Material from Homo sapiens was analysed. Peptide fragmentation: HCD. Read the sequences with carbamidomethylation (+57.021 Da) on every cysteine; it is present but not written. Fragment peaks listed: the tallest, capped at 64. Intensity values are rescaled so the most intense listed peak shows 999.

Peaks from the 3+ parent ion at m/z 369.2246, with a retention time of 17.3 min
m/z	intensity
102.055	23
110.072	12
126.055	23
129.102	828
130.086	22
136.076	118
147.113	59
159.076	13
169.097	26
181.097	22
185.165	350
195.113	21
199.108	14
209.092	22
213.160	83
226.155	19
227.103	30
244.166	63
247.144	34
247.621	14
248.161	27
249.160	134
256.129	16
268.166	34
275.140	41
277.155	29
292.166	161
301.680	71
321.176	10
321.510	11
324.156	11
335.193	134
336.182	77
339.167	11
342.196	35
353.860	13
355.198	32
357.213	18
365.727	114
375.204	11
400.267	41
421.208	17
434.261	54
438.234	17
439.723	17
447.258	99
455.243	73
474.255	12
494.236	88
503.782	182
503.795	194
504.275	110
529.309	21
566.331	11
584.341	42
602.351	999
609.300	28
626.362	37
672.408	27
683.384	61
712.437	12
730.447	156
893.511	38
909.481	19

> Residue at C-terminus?
Lysine, i.e. K.

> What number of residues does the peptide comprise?
Number of residues: 10.

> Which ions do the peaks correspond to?
147.113,y_1 +K
248.161,y_2 +T
335.193,y_3 +S
434.261,y_4 +V
602.351,y_6 +PA
301.680,y_6 2+
730.447,y_7 +K
365.727,y_7 2+
893.511,y_8 +Y
447.258,y_8 2+
503.795,y_9 2+ +L
213.160,b_2 +VL
672.408,b_6
129.102,y_1-H2O
130.086,y_1-NH3
712.437,y_7-H2O
357.213,y_7-NH3 2+
584.341,b_5-NH3
185.165,a_2
169.097,internal PA
226.155,internal KP
249.160,internal LY-CO
268.166,internal PAV
277.155,internal LY
292.166,internal YK
355.198,internal PAVS
136.076,immonium Y

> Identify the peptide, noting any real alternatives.
VLYKPAVSTK
Reliability: 99%

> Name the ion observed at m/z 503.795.
Identity of m/z 503.795: y_9 2+ - the last 9 residues (LYKPAVSTK), charge 2+.